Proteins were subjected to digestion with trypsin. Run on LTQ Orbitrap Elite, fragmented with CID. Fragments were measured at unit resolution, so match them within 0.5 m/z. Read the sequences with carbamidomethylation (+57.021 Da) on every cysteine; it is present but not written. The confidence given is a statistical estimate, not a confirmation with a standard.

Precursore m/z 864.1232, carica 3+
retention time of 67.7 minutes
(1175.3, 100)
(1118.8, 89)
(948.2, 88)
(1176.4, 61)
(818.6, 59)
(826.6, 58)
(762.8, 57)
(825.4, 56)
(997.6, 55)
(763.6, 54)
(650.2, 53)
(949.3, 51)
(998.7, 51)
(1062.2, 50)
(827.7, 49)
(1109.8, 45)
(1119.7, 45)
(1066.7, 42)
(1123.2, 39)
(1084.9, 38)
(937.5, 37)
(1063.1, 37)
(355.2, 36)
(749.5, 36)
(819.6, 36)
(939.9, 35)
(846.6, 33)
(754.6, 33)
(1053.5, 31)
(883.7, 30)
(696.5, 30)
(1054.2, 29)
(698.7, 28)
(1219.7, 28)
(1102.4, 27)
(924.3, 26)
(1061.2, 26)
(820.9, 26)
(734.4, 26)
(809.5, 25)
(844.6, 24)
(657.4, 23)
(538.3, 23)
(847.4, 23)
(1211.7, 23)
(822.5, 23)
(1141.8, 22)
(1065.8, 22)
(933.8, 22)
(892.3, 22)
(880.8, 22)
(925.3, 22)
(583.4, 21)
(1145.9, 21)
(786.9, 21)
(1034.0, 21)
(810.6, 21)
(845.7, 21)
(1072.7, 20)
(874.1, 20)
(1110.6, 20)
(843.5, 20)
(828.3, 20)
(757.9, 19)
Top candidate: LKILEVLQEPDNHHVSAEDLYK
Confidence in the match: 99%
Other candidates: n/a
Modifications: none
Molecular formula: C116H184N30O37
Monoisotopic mass: 2589.3439 Da
Error: +1.5 ppm
Matched intensity: 37%
Measured neutral mass: 2589.348 Da
Residues whose order the peaks leave open: P10-H14, S16-E18, L20-K22
Peaks accounted for:
(1175.3, 100) = y20++
(1118.8, 89) = y19++
(948.2, 88) = y16++
(1176.4, 61) = ?
(818.6, 59) = ?
(826.6, 58) = y21+++
(762.8, 57) = y13++
(825.4, 56) = y7
(997.6, 55) = y17++
(763.6, 54) = ?
(650.2, 53) = ?
(949.3, 51) = ?
(998.7, 51) = ?
(1062.2, 50) = y18++
(827.7, 49) = ?
(1109.8, 45) = ?
(1119.7, 45) = ?
(1066.7, 42) = b9
(1123.2, 39) = ?
(1084.9, 38) = b19++
(937.5, 37) = b8
(1063.1, 37) = ?
(355.2, 36) = b3
(749.5, 36) = ?
(819.6, 36) = ?
(939.9, 35) = ?
(846.6, 33) = ?
(754.6, 33) = ?
(1053.5, 31) = ?
(883.7, 30) = b15++
(696.5, 30) = b6
(1054.2, 29) = ?
(698.7, 28) = ?
(1219.7, 28) = ?
(1102.4, 27) = ?
(924.3, 26) = y8
(1061.2, 26) = ?
(820.9, 26) = ?
(734.4, 26) = ?
(809.5, 25) = b7
(844.6, 24) = ?
(657.4, 23) = ?
(538.3, 23) = y4
(847.4, 23) = ?
(1211.7, 23) = ?
(822.5, 23) = ?
(1141.8, 22) = ?
(1065.8, 22) = ?
(933.8, 22) = ?
(892.3, 22) = ?
(880.8, 22) = ?
(925.3, 22) = ?
(583.4, 21) = ?
(1145.9, 21) = ?
(786.9, 21) = ?
(1034.0, 21) = ?
(810.6, 21) = ?
(845.7, 21) = ?
(1072.7, 20) = ?
(874.1, 20) = ?
(1110.6, 20) = ?
(843.5, 20) = ?
(828.3, 20) = ?
(757.9, 19) = ?